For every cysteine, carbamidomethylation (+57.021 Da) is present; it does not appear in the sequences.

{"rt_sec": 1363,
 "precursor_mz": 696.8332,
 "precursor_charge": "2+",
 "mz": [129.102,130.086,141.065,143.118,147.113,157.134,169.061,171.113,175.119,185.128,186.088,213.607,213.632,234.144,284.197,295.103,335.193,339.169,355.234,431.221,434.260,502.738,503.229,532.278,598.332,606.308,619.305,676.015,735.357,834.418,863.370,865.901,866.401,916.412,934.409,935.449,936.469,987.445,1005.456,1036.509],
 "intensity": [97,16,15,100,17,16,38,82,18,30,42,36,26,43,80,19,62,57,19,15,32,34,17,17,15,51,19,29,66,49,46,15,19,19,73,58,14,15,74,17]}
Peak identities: 147.113 y1 +K | 234.144 y2 +S | 335.193 y3 +T | 434.260 y4 +V | 606.308 y6 +GD | 735.357 y7 +E | 834.418 y8 +V | 1036.509 y10 +TT | 186.088 b2 +AN | 129.102 y1-H2O | 130.086 y1-NH3 | 169.061 b2-NH3
Best hit: ANGNTTVEGDVTSK
Assignment confidence: 99%
Alternatives: none found
Modifications: none; Share of listed intensity explained: 35%; Species: Dreissena polymorpha; Neutral mass: 1391.652 Da; Order taken from the database: A1-N2, G3-N4, G9-D10

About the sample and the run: Sample source (organism): Dreissena polymorpha. The protease here was trypsin. Instrument used: Q Exactive HF.